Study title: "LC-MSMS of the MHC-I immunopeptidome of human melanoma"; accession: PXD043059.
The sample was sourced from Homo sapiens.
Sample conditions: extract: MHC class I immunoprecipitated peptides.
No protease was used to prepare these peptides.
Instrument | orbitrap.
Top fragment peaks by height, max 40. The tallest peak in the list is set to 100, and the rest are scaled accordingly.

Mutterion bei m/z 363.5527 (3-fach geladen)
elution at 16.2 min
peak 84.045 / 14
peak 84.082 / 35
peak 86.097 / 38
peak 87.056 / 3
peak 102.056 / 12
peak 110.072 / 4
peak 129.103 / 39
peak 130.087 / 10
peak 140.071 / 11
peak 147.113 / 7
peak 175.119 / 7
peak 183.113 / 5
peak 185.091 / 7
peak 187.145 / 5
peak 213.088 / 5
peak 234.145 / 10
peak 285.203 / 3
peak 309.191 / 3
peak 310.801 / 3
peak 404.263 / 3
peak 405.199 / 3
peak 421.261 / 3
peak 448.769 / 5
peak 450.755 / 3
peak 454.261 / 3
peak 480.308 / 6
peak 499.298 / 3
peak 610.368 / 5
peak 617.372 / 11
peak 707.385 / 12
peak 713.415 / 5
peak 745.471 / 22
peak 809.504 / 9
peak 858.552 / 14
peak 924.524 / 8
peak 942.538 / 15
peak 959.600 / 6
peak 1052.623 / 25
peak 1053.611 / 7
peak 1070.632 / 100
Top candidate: ETIRKNISK
ID confidence: likely, 80%
Competing matches: ETIKRNISK (unlikely, 15%)
The order of two neighbouring residues is in doubt.
Annotation, taking the likeliest candidate:
| m/z | ion |
|---|---|
| 147.113 | y1 +K |
| 234.145 | y2 +S |
| 745.471 | y6 |
| 858.552 | y7 +I |
| 959.600 | y8 +T |
| 480.308 | y8 2+ |
| 942.538 | b8 |
| 129.103 | y1-H2O |
| 130.087 | y1-NH3 |
| 213.088 | b2-H2O |
| 610.368 | b5-H2O |
| 924.524 | b8-H2O |
| 102.056 | a1 |
| 84.045 | imm. E-H2O |
| 84.082 | imm. K-NH3 |
| 86.097 | imm. L/I |
| 87.056 | imm. N |